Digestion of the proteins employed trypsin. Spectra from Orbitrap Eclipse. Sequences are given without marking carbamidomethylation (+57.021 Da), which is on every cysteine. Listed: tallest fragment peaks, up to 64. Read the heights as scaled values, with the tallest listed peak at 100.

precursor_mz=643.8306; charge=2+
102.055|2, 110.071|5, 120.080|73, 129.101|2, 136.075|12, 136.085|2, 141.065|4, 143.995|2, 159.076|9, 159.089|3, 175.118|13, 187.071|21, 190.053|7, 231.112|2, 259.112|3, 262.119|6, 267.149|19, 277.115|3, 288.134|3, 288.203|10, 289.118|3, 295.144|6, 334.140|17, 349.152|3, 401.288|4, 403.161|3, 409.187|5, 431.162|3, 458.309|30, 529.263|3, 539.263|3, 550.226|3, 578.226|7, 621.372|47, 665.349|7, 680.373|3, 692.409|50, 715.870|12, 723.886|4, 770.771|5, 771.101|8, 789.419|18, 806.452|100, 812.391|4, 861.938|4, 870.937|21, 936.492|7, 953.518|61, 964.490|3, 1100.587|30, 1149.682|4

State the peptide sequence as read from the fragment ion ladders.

The precursor sits at m/z 643.8306 with charge 2+, so the neutral mass is 1285.647 Da.

The y series is read from the C-terminus and starts from water plus a proton (19.018):
y1 175.118: +156.100 = R
y2 288.203: +113.085 = L/I
y3 401.288: +113.085 = L/I
y4 458.309: +57.021 = G
y5 621.372: +163.063 = Y
y6 692.409: +71.037 = A
y7 806.452: +114.043 = N
y8 953.518: +147.066 = F
y9 1100.587: +147.069 = F
Intact peptide (MH+) less the final y ion: 186.07 = perhaps W, or A + D, or E + G (order unknown)

With a proton (1.007) as the starting point, the b ladder from the N-terminus reads:
b? 187.071: +186.064 = perhaps W, or A + D, or E + G (order unknown)
b? 334.140: +147.069 = F

What the steps support is {186.064}FFNAYGLLR; they leave the rest open. Each L may be isoleucine.

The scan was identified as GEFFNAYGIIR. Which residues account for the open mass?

186.064 Da is GE, whose residues add up to 186.064.
Total: 1285.646 Da calculated, 1285.647 Da from the precursor.

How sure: very high
Marked peaks: y1 = 175.118 | y2 = 288.203 | y3 = 401.288 | y4 = 458.309 | y5 = 621.372 | y6 = 692.409 | y7 = 806.452 | y8 = 953.518 | y9 = 1100.587 | b2 = 187.071 | b3 = 334.140 | y7-NH3 = 789.419 | y8-NH3 = 936.492 | b5-NH3 = 578.226 | a2 = 159.076 | int FN = 262.119 | int FF-CO = 267.149 | int FF = 295.144 | int NAY = 349.152 | int FFN = 409.187 | imm(E) = 102.055 | imm(F) = 120.080 | imm(Y) = 136.075